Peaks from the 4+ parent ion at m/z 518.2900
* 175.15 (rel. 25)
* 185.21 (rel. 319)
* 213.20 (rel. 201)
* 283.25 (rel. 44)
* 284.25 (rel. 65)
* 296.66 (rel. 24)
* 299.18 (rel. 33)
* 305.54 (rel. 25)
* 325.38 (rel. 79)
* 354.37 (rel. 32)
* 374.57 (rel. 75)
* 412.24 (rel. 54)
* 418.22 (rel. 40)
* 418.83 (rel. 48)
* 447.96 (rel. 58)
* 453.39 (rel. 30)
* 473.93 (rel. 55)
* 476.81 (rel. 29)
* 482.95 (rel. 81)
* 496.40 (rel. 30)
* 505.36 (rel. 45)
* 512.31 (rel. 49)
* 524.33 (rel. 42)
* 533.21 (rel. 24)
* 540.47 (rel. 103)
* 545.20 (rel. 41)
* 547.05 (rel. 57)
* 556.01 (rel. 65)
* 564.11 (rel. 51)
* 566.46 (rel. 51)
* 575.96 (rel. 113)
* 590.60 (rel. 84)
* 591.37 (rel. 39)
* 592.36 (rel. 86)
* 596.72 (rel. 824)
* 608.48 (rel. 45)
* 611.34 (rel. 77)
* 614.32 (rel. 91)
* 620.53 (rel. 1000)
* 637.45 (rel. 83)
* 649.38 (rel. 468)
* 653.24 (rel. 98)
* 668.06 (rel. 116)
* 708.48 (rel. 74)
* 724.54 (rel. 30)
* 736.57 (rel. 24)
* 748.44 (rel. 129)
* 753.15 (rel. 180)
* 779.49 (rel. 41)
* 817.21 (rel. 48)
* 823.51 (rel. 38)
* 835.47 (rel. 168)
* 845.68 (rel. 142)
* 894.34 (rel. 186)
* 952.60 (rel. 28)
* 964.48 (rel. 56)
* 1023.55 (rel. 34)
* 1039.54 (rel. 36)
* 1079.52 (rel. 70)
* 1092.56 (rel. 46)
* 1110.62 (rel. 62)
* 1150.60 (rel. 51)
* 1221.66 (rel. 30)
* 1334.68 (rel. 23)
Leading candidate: IVAPGKGILAADESVGSMAKR - 99%
PTMs: none
Chemical formula: C89H156N26O28S
Calculated mass: 2069.1303 Da
Matched intensity: 62%
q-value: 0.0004
Organism: Pogona vitticeps
Precursor neutral mass: 2069.131 Da
Marked peaks: y1 175.15 | y4 505.36 | y5 592.36 | y5^2 296.66 | y6 649.38 | y6^2 325.38 | y7 748.44 | y8 835.47 | y8^2 418.22 | y9 964.48 | y9^2 482.95 | y10 1079.52 | y10^2 540.47 | y11 1150.60 | y11^2 575.96 | y12 1221.66 | y12^2 611.34 | y13 1334.68 | y13^2 668.06 | y14^2 724.54 | y15^2 753.15 | y16^2 817.21 | y17^2 845.68 | y18^2 894.34 | y18^3 596.72 | b2 213.20 | b3 284.25 | b6 566.46 | b8 736.57 | a2 185.21 | a8 708.48 | y19-H2O^3 or y19-NH3^3 614.32

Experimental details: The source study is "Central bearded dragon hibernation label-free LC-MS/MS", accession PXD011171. The specimen is from Pogona vitticeps. The study profiles transcriptome and proteome changes across the hibernation season in a reptile, the central bearded dragon. Brain, heart and skeletal muscle were taken from three male animals per time point; proteomics compared late hibernation with 2 months post-arousal using label-free quantification. The proteins were cleaved with trypsin. Note that the instrument was Orbitrap Fusion Lumos. Fragment tolerance: 0.5 m/z.